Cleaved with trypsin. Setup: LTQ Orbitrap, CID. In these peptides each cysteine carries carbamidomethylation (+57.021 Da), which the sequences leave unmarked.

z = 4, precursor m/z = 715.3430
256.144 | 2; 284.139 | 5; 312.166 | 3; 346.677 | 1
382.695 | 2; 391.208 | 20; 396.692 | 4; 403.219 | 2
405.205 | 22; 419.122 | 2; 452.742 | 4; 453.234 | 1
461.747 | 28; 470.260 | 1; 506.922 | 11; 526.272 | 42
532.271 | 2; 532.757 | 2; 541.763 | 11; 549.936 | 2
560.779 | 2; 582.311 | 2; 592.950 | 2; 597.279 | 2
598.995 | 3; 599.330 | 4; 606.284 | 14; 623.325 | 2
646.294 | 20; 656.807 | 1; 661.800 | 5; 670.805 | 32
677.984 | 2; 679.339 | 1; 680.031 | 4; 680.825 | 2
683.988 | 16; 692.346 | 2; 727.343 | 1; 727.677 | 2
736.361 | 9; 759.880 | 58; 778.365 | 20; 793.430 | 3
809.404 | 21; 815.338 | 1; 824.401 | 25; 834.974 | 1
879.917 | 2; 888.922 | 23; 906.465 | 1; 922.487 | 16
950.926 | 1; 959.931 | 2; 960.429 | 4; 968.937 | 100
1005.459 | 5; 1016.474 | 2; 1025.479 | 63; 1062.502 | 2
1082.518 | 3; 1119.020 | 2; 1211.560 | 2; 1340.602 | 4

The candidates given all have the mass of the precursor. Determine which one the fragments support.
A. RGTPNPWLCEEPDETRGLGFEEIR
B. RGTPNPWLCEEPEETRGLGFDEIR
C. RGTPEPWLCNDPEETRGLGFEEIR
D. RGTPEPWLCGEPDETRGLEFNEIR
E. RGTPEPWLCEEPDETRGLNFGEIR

B, i.e. RGTPNPWLCEEPEETRGLGFDEIR. Matched b and y ions per candidate: 24 for A, 31 for B, 4 for C, 2 for D and 2 for E.

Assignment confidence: very high, 99%
Assigned peaks: 256.144 is PW-CO internal | 284.139 is PW internal | 312.166 is b6++ | 396.692 is b7-NH3++ | 405.205 is b7++ | 419.122 is CEE internal | 452.742 is b8-H2O++ | 453.234 is b8-NH3++ | 461.747 is b8++ | 506.922 is y13+++ | 526.272 is b5+ | 532.271 is y4+ | 532.757 is b9-H2O++ | 541.763 is b9++ | 549.936 is y14+++ | 582.311 is y10++ | 592.950 is y15+++ | 597.279 is b10-H2O++ | 606.284 is b10++ | 623.325 is b6+ | 646.294 is y16+++ | 661.800 is b11-H2O++ | 670.805 is b11++ | 679.339 is y5+ | 683.988 is y17+++ | 727.343 is b19+++ | 727.677 is b19+++ M+1 | 736.361 is y6+ | 759.880 is y13++ | 778.365 is y19+++ | 809.404 is b7+ | 815.338 is PWLCEE internal | 824.401 is y14++ | 879.917 is y15-H2O++ | 888.922 is y15++ | 906.465 is y8+ | 922.487 is b8+ | 959.931 is y16-H2O++ | 960.429 is y16-NH3++ | 968.937 is y16++ | 1005.459 is b17++ | 1016.474 is y17-H2O++ | 1025.479 is y17++ | 1082.518 is b9+ | 1211.560 is b10+ | 1340.602 is b11+